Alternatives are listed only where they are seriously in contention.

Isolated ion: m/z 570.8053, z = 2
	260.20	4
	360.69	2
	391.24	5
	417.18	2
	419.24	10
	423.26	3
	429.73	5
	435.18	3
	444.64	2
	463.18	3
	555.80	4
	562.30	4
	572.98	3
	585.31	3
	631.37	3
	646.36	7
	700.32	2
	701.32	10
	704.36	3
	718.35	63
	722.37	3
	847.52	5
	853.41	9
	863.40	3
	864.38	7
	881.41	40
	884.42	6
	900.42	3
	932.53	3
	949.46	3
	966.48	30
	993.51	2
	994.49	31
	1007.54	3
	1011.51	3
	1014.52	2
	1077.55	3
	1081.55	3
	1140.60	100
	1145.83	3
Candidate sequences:
* ALYASPDYLK, 50%
* another sequence or form, 50%
Measured neutral mass: 1139.596 Da
Fragment matches: 260.20 = y2, 423.26 = y3, 463.18 = int(SPDY), 562.30 = prec-NH3^2+, 585.31 = b6-H2O, 700.32 = b7-H2O, 704.36 = y6-H2O, 718.35 = b7, 722.37 = y6, 853.41 = a8, 863.40 = b8-H2O, 881.41 = b8, 994.49 = b9, 1140.60 = prec

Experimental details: The enzyme used for digestion was trypsin. Acquired on timsTOF Pro.